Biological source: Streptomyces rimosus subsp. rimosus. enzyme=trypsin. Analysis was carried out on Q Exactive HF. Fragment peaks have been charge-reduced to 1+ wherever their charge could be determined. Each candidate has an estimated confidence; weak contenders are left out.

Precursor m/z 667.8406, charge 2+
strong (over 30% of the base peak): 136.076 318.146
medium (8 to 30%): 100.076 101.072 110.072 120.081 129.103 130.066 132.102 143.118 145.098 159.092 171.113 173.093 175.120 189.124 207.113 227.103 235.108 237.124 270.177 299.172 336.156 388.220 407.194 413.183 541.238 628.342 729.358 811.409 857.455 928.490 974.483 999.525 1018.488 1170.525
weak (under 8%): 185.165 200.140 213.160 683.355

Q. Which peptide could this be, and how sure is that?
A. ATYAAKPEWQGL
Confidence: 0.99

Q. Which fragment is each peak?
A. immonium Y 136.076, b3-H2O 318.146, y6 729.358, b2 173.093, a2 145.098, y2 189.124, internal-PEW 413.183, immonium Q 101.072, y1 132.102, immonium W 159.092, y9 999.525, y8 928.490, b3 336.156, b4 407.194, internal-YA 235.108, y3-H2O 299.172, internal-YA-CO 207.113, internal-PE 227.103, y7 857.455, y2-H2O 171.113, internal-AK 200.140

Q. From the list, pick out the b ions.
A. b2, b3 and b4.

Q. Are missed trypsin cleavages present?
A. Zero missed sites.

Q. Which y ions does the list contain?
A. y1, y2, y6, y7, y8 and y9.

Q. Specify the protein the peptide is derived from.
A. Glucosamine-6-phosphate deaminase (nagB, A0ABY3YYK0), residues 249 to 260.